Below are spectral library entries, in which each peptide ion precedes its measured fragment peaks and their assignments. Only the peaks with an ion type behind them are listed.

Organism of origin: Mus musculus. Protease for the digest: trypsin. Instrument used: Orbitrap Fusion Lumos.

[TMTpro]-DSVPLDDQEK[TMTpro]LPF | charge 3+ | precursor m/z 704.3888
120.0805	393	immonium F
263.1388	699	y2
305.2141	807	intact tag
326.1710	216	PLD internal
376.2236	43	y3
420.2411	320	b1
441.1977	137	PLDD internal
507.2730	438	b2
578.3465	327	a3
588.3309	113	b3-H2O
606.3416	999	b3
690.4102	51	QEK[TMTpro] internal
698.2980	56	PLDDQE internal
816.4809	90	b5
868.4703	123	b10^2
931.5058	152	b6
1046.5320	81	b7
Estimated probability: 99%

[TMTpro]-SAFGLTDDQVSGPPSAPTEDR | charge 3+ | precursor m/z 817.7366
120.0806	217	immonium F
158.0920	124	y1-NH3
175.1187	640	y1
305.2143	999	intact tag
392.2464	96	b1
463.2824	128	b2
610.3514	259	b3
617.2885	286	y5
667.3727	861	b4
752.4599	199	a5
775.3544	110	y7
780.4562	448	b5
872.4073	236	y8
881.5046	160	b6
969.4634	217	y9
996.5323	118	b7
1026.4819	243	y10
1113.5176	739	y11
1239.6100	122	b9
Estimated probability: 99%

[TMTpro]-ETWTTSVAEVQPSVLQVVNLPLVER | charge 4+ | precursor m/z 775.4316
158.0923	89	y1-NH3
159.0916	567	immonium W
167.0815	269	PS-H2O internal
171.1128	90	VA internal
173.0920	120	AE-CO internal
175.1189	553	y1
183.1491	229	LP-CO internal
185.0920	246	PS internal
200.1392	168	VQ-CO internal
201.0869	323	AE internal
201.1234	113	EV-CO internal
211.1440	255	LP internal
226.1186	149	QP internal
228.1342	267	VQ internal
229.1182	121	EV internal
242.1497	255	LQ internal
266.1498	258	PSV-H2O internal
284.1605	341	PSV internal
287.1335	117	y2-NH3
300.1549	110	VAE internal
304.1617	126	y2
305.2144	470	intact tag
310.2121	113	PLV internal
341.2184	106	VLQ internal
397.2442	100	PSVL internal
434.2567	673	b1
517.2938	110	b2-H2O
525.3030	204	PSVLQ internal
535.3042	955	b2
596.3404	211	y5-NH3
613.3669	999	y5
703.3742	116	b3-H2O
721.3837	904	b3
726.4507	229	y6
804.4203	258	b4-H2O
822.4311	565	b4
840.4924	791	y7
905.4694	373	b5-H2O
923.4788	137	b5
939.5609	879	y8
992.4995	960	b6-H2O
1010.5099	249	b6
1038.6281	509	y9
1091.5686	296	b7-H2O
1149.6624	147	y10-NH3
1166.6857	417	y10
1279.7719	393	y11
1309.6580	115	b9
1672.9716	113	y15-H2O
Estimated probability: 99%

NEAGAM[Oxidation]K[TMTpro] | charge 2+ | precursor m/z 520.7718
200.1028	63	AGA internal
216.0978	329	a2
226.0821	212	b2-H2O
227.0661	122	b2-NH3
244.0926	457	b2
298.1031	98	b3-NH3
305.2143	390	intact tag
315.1297	144	b3
372.1509	50	b4
451.3198	999	y1
534.3567	587	y2-CH4SO
598.3549	204	y2
605.3935	109	y3-CH4SO
662.4150	364	y4-CH4SO
669.3920	47	y3
726.4133	84	y4
733.4518	138	y5-CH4SO
797.4479	34	y5
Estimated probability: 99%

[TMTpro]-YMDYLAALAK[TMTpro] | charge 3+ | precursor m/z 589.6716
136.0755	231	immonium Y
157.1333	42	LA-CO internal
185.1282	33	LA internal
256.1654	15	LAA internal
305.2143	67	intact tag
440.2827	17	a1
451.3199	371	y1
468.2776	80	b1
522.3568	489	y2
599.3182	45	b2
635.4408	131	y3
706.4777	69	y4
714.3445	679	b3
777.5147	48	y5
849.4128	91	a4
877.4073	999	b4
962.4965	21	a5
990.4914	230	b5
1061.5286	115	b6
1132.5645	58	b7
Estimated probability: 99%